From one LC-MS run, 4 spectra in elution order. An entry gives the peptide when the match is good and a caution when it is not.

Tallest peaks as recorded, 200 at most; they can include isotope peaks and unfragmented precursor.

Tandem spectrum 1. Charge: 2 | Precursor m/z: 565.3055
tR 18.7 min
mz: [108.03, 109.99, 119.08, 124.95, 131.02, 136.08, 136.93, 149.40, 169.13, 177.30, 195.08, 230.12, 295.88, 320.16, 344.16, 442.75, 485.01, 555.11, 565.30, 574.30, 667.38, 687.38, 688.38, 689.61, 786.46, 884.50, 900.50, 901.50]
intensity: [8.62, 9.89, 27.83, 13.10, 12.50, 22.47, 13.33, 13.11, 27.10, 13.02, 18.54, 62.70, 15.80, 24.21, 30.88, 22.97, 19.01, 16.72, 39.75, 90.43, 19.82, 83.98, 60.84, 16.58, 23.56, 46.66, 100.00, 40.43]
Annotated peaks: 230.12 [b2], 344.16 [b3], 565.30 [prec 2+], 574.30 [y5], 687.38 [y6], 688.38 [y6 isotope], 786.46 [y7], 900.50 [y8], 901.50 [y8 isotope]
Candidates, best first:
1) TQNVLGEK(fo)GR [40%]

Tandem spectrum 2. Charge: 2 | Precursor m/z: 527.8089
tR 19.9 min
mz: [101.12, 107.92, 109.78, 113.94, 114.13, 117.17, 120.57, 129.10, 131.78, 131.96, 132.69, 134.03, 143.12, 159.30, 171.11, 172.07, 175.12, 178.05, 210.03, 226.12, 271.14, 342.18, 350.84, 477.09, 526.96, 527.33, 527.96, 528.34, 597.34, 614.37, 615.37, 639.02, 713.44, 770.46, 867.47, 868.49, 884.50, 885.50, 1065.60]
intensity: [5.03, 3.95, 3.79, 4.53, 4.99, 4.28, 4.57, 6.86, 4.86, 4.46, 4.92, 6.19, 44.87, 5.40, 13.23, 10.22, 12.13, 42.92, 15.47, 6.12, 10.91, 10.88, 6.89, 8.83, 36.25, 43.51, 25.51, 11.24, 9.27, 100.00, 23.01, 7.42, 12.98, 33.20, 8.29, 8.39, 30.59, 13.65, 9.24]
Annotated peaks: 143.12 [a2], 171.11 [b2], 172.07 [internal-NG], 175.12 [y1], 271.14 [internal-NGV], 342.18 [b4], 597.34 [y5-NH3], 614.37 [y5], 615.37 [y5 isotope], 713.44 [y6], 770.46 [y7], 867.47 [y8-NH3], 884.50 [y8], 885.50 [y8 isotope]
Candidates, best first:
1) GINGVSPK(fo)VR [60%]
2) GINGVS(fo)PKVR [30%]
The doubt is over which residue is modified.
Protein match: Large ribosomal subunit protein uL30 (RPL7, P18124)
Taxon: Homo sapiens

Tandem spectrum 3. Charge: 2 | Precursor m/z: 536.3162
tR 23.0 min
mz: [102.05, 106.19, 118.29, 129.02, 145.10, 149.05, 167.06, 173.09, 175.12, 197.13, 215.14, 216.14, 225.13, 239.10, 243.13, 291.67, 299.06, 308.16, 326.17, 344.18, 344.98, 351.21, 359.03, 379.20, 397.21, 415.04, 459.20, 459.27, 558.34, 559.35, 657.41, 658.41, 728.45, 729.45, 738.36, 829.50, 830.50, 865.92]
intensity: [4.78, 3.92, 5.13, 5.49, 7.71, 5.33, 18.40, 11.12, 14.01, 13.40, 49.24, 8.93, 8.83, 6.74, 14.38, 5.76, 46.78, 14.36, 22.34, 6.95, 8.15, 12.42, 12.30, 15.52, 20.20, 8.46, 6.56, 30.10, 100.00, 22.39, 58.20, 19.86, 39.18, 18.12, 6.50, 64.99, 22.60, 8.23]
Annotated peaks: 102.05 [a1], 145.10 [internal-TA-CO], 173.09 [internal-TA], 175.12 [y1], 215.14 [a2], 216.14 [a2 isotope], 225.13 [b2-H2O], 243.13 [b2], 326.17 [b3-H2O], 344.18 [b3], 397.21 [b4-H2O], 459.27 [y3], 558.34 [y4], 559.35 [y4 isotope], 657.41 [y5], 658.41 [y5 isotope], 728.45 [y6], 729.45 [y6 isotope], 829.50 [y7], 830.50 [y7 isotope]
Candidates, best first:
1) ELTAVVQK(fo)R [90%]
Formula: C46H82N14O15
Bond coverage: 6 of 8
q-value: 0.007
Protein match: Small ribosomal subunit protein uS3 (RPS3, P23396)
Taxon: Homo sapiens

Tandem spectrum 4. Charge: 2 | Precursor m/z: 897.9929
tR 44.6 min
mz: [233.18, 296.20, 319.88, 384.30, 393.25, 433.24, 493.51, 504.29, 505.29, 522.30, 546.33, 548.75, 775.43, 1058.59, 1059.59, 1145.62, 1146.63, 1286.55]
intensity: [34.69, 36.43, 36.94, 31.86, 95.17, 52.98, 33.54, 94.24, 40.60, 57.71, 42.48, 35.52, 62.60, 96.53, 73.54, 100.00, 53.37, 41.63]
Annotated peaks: 504.29 [b4], 505.29 [b4 isotope], 522.30 [y4]
Candidates, best first:
1) IFSRKEIHNFFLDK as its M+1 isotope [30%]
2) IFSRKEIHN(deam)FFLDK [5%]
Either deamidation, or the instrument picked a heavier isotope.

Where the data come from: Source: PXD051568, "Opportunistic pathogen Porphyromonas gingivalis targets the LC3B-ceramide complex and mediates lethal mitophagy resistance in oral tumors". Species listed for the study: Porphyromonas gingivalis and Homo sapiens. Sample details: extract: in-gel tryptic digest. Peptides were generated by digestion with trypsin. Measured on Orbitrap Fusion Lumos (HCD).